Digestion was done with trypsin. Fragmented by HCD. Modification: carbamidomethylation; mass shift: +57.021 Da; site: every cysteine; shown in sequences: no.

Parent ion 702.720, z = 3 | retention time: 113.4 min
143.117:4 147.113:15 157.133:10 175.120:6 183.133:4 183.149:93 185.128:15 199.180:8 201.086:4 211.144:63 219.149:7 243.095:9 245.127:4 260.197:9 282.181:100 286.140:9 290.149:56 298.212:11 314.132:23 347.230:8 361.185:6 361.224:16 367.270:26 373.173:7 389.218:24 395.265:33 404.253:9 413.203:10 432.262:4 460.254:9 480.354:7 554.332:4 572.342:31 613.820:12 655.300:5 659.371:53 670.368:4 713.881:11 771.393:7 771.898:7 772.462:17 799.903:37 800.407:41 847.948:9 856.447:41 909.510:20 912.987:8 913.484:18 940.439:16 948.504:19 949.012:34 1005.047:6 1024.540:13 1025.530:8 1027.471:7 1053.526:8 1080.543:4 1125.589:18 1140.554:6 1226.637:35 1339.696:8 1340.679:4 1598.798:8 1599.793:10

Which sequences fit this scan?
PLAILGDSITTDHISPAGSIK
Conf.: 99%
Alternatives: nothing close

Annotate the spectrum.
y_1 at 147.113, int(LA-CO) at 157.133, a_2 at 183.149, int(LA) at 185.128, b_2 at 211.144, y_2 at 260.197, b_3 at 282.181, int(LGD) at 286.140, int(LAI) at 298.212, y_3 at 347.230, a_4 at 367.270, int(LGDS) at 373.173, b_4 at 395.265, y_4 at 404.253, y_6-H2O at 554.332, y_6 at 572.342, y_12^2+ at 613.820, y_7 at 659.371, y_13^2+ at 670.368, y_14^2+ at 713.881, y_15^2+ at 771.393, y_15^2+ 13C at 771.898, y_8 at 772.462, y_16^2+ at 799.903, y_16^2+ 13C at 800.407, y_17^2+ at 856.447, y_9 at 909.510, y_18^2+ at 912.987, y_19^2+ at 948.504, y_19^2+ 13C at 949.012, y_20^2+ at 1005.047, y_10 at 1024.540, y_11 at 1125.589, y_12 at 1226.637, y_16 at 1598.798, y_16 13C at 1599.793

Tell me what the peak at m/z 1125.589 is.
m/z 1125.589 corresponds to y_11, i.e. the last 11 residues (TDHISPAGSIK), charge 1+.

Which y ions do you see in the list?
y1, y2, y3, y4, y6, y7, y8, y9, y10, y11, y12, y13, y14, y15, y16, y17, y18, y19 and y20.